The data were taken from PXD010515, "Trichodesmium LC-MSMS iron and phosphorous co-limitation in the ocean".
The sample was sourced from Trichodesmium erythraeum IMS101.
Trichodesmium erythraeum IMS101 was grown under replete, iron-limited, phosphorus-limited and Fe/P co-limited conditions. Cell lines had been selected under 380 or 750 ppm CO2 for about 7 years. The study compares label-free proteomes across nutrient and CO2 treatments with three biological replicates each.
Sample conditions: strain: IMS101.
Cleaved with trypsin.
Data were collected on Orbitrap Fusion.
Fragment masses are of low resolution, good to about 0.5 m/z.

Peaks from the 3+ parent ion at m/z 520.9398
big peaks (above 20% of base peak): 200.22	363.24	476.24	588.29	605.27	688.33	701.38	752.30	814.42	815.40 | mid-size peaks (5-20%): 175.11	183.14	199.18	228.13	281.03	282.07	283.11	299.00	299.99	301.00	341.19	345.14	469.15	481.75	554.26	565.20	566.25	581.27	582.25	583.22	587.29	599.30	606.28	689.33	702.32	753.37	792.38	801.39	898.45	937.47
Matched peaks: 175.11 y1 +R | 363.24 y3 +TS | 476.24 y4 +L | 605.27 y5 +E | 752.30 y6 +M[Oxidation] | 481.75 y8++ +PL | 599.30 b5 | 345.14 y3-H2O | 588.29 y5-NH3 | 469.15 b4-NH3 | 581.27 b5-H2O | 582.25 b5-NH3 | 792.38 b7-NH3 | 606.28 y5 isotope | 753.37 y6 isotope
Best candidate: QKNDLPLM[Oxidation]ELTSR
Match confidence: near certain, 99%
Alternative assignments: nothing close
PTMs: oxidation on M8
Elemental formula: C65H113N19O23S
Calculated mass: 1559.7977 Da
Precursor error: -0.1 ppm
Cleavages seen: 6 of 12
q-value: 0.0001
Observed mass: 1559.798 Da
Stretches of unproven order: Q1-L5, P6-L7, T11-S12